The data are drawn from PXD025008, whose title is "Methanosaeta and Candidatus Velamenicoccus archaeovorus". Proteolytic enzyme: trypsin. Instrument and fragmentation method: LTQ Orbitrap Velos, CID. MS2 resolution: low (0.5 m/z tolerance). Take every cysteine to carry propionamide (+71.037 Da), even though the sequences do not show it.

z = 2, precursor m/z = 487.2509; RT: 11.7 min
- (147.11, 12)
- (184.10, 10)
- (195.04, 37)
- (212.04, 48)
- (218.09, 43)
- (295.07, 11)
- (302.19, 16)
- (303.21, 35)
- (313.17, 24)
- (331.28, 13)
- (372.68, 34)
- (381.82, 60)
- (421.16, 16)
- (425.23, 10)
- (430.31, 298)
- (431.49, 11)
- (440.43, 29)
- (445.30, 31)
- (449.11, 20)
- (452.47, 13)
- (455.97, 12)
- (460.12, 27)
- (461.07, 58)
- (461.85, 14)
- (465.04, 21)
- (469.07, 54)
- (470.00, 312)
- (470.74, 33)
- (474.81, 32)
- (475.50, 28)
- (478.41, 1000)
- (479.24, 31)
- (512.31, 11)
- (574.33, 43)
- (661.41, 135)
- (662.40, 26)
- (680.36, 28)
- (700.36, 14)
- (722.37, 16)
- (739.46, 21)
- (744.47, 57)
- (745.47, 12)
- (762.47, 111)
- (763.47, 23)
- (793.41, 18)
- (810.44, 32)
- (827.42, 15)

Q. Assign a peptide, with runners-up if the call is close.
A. NPTSENIAK (prob. 0.99)

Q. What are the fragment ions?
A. y1 = 147.11; b2-NH3 = 195.04; b2 = 212.04; y2 = 218.09; b3 = 313.17; y3 = 331.28; y7 2+ = 381.82; y8 2+ = 430.31; y4 = 445.30; precursor-H2O 2+ = 478.41; y5 = 574.33; y6 = 661.41; y6 13C = 662.40; b7-NH3 = 739.46; y7-H2O = 744.47; y7 = 762.47; y7 13C = 763.47; b8-NH3 = 810.44; b8 = 827.42

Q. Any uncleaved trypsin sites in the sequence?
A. There are none.

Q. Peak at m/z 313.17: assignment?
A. Ion: b3. m/z: 313.17. Corresponds to the first 3 residues (NPT), charge 1+.

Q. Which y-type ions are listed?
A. y1, y2, y3, y4, y5, y6, y7 and y8.